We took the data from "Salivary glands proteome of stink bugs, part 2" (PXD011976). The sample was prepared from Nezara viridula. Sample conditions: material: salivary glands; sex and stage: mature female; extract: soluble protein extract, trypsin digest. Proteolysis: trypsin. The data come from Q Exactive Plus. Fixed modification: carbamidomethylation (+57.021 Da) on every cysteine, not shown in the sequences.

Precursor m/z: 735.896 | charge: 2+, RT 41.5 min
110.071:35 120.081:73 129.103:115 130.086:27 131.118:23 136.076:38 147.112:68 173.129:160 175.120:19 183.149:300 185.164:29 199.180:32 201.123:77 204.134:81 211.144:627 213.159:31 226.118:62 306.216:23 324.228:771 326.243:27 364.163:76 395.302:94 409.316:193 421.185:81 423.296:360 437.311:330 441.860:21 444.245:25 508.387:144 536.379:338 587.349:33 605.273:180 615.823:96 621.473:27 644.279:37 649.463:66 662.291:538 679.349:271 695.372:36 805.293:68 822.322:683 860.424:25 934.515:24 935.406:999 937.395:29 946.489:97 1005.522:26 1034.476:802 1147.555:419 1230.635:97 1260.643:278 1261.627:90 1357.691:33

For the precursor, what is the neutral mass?
1469.777 Da, which is the difference m/z − 1.00728 multiplied by 2.

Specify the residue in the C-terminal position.
It is lysine (K).

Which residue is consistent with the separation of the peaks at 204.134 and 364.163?
gap=160.029; residue=cysteine (C) with carbamidomethylation; residue mass=160.031

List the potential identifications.
LPLLVICGPSGCGK (99%)

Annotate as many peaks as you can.
y9+ (935.406), y10+ (1034.476), b3+ (324.228), y8+ (822.322), b2+ (211.144), y7+ (662.291), y11+ (1147.555), int(PLLV) (423.296), b5+ (536.379), b4+ (437.311), a2+ (183.149), y12+ (1260.643), y13++ (679.349), a4+ (409.316), y6+ (605.273), a5+ (508.387), y1-H2O+ (129.103), y4+ (421.185), y2+ (204.134), y3+ (364.163), y1+ (147.112), y8-NH3+ (805.293), b6+ (649.463), y7-H2O+ (644.279), y13+ (1357.691), int(LV) (213.159), int(LV-CO) (185.164), int(LLV) (326.243), a6+ (621.473), y1-NH3+ (130.086), b3-H2O+ (306.216)